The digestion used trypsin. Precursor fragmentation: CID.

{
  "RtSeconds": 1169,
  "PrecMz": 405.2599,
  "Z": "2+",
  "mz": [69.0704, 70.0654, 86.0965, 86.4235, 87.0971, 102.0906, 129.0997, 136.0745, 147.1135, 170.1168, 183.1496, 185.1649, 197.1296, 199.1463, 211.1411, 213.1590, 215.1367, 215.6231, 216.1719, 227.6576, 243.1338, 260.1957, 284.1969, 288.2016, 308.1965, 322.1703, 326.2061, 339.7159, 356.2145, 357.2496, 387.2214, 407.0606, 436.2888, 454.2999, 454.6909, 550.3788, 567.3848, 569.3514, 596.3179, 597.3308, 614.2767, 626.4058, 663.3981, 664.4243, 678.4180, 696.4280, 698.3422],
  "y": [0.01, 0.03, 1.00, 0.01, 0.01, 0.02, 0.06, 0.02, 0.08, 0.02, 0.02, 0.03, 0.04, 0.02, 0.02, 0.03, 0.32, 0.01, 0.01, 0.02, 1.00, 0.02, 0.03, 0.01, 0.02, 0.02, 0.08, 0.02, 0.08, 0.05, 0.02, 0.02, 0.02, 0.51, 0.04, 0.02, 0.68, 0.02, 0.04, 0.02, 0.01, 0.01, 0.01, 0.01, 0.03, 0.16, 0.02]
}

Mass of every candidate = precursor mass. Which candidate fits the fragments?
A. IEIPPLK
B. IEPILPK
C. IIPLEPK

Option: A; peptide: IEIPPLK.

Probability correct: 99%
Interpreted peaks: 86.0965: imm L/I; 243.1338: b2; 567.3848: y5; 454.2999: y4; 215.1367: a2; 696.4280: y6; 147.1135: y1; 356.2145: b3; 357.2496: y3; 70.0654: imm P; 678.4180: y6-H2O; 284.1969: y5^2+; 260.1957: y2; 436.2888: y4-H2O; 308.1965: int(IPP); 339.7159: y6-H2O^2+; 227.6576: y4^2+; 663.3981: b6